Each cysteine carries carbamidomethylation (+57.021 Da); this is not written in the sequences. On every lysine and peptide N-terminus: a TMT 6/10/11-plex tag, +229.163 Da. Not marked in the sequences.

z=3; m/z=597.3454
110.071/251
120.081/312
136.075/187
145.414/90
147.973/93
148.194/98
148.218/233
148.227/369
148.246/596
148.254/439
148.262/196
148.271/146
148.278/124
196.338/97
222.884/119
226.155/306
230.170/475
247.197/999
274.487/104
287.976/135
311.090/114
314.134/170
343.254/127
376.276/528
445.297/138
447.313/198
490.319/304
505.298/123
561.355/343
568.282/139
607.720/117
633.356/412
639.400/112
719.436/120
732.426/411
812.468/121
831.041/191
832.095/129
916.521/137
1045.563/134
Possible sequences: {"FQQVPTDALANK": "confident"}
Mods: only the fixed ones
Calculated mass: 1789.0140 Da
Mass error: +0.2 ppm
Cleavages seen: 6 of 11
Organism: Felis catus
Precursor neutral mass: 1789.014 Da
Stretches of unproven order: F1-Q2, P5-L9
Marked peaks:
376.276  y1
230.170  whole tag
633.356  b3
732.426  b4
561.355  y3
120.081  F immonium
490.319  y2
314.134  internal PTD
505.298  b2

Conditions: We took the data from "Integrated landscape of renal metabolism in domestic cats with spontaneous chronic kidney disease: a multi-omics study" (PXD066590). Taxonomy: Felis catus. The sample: material: kidney medulla. Digestion enzyme: trypsin. Data were collected on Orbitrap Fusion Lumos.